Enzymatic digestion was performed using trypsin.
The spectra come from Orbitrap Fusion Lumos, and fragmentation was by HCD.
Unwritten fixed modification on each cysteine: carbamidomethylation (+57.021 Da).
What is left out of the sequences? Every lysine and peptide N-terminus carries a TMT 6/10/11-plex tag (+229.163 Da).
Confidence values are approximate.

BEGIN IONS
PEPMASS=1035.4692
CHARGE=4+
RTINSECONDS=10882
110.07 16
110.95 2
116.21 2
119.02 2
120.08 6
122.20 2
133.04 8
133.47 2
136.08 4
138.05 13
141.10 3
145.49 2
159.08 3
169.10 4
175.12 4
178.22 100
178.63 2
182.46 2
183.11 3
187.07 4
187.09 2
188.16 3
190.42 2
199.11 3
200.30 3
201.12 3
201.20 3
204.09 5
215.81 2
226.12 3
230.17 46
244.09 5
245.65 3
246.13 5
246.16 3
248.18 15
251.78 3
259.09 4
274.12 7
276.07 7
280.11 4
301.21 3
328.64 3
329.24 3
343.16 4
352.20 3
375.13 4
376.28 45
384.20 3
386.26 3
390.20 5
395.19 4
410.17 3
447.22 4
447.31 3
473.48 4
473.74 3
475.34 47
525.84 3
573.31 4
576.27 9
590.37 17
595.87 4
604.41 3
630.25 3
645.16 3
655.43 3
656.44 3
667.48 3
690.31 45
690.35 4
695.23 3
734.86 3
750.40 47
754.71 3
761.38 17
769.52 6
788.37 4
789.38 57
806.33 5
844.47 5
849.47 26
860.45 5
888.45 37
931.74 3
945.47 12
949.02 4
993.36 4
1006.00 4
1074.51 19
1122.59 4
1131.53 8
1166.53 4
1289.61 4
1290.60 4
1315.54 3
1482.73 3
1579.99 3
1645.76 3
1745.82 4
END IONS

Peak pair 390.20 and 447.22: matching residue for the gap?
Delta = 57.02; match: glycine (G) (residue mass 57.02).

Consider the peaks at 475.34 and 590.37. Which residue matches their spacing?
Gap 115.03: aspartate (D), residue mass 115.03.

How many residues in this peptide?
Its length is 32 residues.

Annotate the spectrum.
376.28 y1+ +K; 475.34 y2+ +V; 590.37 y3+ +D; 750.40 y4+ +C; 849.47 y5+ +V; 1122.59 y7+ +CI; 1645.76 y11+; 390.20 b1+ +C; 447.22 b2+ +G; 576.27 b3+ +E; 690.31 b4+ +N; 789.38 b5+ +V; 888.45 b6+ +V; 945.47 b7+ +G; 1074.51 b8+ +E; 1131.53 b9+ +G; 1289.61 b11+ +TG; 761.38 a5+; 860.45 a6+; 159.08 GT internal; 187.07 GE internal; 244.09 EN internal; 246.13 CI-CO internal; 274.12 CI internal; 276.07 DC internal; 343.16 ENV internal; 375.13 VDC internal; 384.20 VFH internal; 110.07 imm. H; 120.08 imm. F; 133.04 imm. C(cam); 230.17 intact tag

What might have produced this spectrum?
- CGENVVGEGTGCTAM[Oxidation]DQVFHVDCFTCIVCDVK (99%)

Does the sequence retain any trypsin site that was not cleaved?
Missed sites: 0.

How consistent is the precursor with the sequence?
The calculated m/z is 1035.4682, so the error is +0.9 ppm.